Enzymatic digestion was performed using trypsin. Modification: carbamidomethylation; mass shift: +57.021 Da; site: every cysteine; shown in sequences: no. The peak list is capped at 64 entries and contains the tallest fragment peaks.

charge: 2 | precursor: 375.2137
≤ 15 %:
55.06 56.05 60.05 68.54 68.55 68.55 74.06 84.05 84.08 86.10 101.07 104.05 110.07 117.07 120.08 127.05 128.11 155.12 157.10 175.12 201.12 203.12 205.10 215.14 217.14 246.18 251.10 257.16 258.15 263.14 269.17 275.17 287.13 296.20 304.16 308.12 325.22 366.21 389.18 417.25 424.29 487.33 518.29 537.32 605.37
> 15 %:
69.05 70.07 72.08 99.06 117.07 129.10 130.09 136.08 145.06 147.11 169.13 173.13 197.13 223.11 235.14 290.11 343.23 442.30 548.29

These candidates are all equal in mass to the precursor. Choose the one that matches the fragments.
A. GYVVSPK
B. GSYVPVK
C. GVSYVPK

The answer is B, GSYVPVK.

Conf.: near certain, 99%
Interpreted peaks:
y1	147.11
y2	246.18
y3	343.23
y4	442.30
y5	605.37
b2	145.06
b3	308.12
y1-H2O	129.10
y1-NH3	130.09
y3-H2O	325.22
y4-H2O	424.29
b2-H2O	127.05
b3-H2O	290.11
b4-H2O	389.18
a2	117.07
p-H2O^2	366.21
int VP-CO	169.13
int VP	197.13
int SY-CO	223.11
int YV-CO	235.14
int SY	251.10
int YV	263.14
int VPV	296.20
imm S	60.05
imm P	70.07
imm V	72.08
imm K-NH3	84.08
imm Y	136.08